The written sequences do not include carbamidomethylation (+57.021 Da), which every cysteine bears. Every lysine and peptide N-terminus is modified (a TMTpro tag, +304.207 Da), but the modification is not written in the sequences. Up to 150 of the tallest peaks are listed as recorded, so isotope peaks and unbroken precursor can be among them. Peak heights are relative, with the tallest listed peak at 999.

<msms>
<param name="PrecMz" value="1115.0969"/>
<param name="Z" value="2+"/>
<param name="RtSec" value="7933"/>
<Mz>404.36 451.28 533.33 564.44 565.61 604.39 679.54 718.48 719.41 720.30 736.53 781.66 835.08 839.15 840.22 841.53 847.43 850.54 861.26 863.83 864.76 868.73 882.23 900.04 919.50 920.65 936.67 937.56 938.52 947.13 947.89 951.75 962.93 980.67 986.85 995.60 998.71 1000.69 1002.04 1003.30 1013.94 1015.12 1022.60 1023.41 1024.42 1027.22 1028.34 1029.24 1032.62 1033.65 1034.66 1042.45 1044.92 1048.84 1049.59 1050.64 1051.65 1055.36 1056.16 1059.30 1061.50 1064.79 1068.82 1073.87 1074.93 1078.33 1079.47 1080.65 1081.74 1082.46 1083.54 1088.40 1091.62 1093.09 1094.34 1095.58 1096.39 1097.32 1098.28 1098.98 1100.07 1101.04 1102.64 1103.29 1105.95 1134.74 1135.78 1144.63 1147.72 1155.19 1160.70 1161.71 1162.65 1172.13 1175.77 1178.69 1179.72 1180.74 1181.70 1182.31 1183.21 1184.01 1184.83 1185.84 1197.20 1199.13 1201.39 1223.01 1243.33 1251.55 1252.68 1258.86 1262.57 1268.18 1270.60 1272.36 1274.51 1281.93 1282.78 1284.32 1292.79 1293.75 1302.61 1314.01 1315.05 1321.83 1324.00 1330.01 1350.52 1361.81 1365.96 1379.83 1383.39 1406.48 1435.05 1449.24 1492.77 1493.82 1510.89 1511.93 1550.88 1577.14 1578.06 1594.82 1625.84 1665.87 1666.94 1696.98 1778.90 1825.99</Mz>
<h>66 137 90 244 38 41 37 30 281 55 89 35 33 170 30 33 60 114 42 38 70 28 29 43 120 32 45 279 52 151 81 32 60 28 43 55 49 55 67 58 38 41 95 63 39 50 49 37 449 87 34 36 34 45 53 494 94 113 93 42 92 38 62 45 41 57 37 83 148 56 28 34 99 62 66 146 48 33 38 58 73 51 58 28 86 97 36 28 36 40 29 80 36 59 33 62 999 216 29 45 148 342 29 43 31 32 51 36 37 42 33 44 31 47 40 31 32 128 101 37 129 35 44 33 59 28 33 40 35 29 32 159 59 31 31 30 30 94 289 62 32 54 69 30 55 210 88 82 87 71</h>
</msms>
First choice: VEADMSLPSMQGDLK (99%)
Elemental formula: C83[13C]14H163N19[15N]4O31S2 | Calculated monoisotopic mass: 2228.1678 Da | Explained intensity: 49% | Backbone bonds with an ion: 13 of 14 | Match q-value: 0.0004 | Protein: Protein AHNAK2 (AHNAK2, Q8IVF2) | Species: Homo sapiens | Observed mass: 2228.179 Da | Order not fixed by the main ion series: M10-Q11
Peaks accounted for:
404.36 b1
451.28 y1
533.33 b2
564.44 y2
565.61 y2 isotope
604.39 b3
679.54 y3
718.48 y4-H2O
719.41 b4
720.30 b4 isotope
736.53 y4
850.54 b5
919.50 b6-H2O
920.65 b6-H2O isotope
937.56 b6
938.52 b6 isotope
995.60 y6
1022.60 a7
1032.62 b7-H2O
1033.65 b7-H2O isotope
1050.64 b7
1051.65 b7 isotope
1147.72 b8
1161.71 y8-H2O
1179.72 y8
1180.74 y8 isotope
1292.79 y9
1293.75 y9 isotope
1361.81 y10-H2O
1379.83 y10
1493.82 b11
1510.89 y11
1511.93 y11 isotope
1550.88 b12
1625.84 y12
1665.87 b13
1666.94 b13 isotope
1696.98 y13
1778.90 b14
1825.99 y14

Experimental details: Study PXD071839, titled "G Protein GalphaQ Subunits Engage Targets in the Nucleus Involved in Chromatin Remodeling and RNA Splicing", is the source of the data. The specimen is from Homo sapiens. Digestion: trypsin. Note that the data were acquired on Orbitrap Fusion with CID fragmentation. Fragment masses are of low resolution, good to about 0.5 m/z.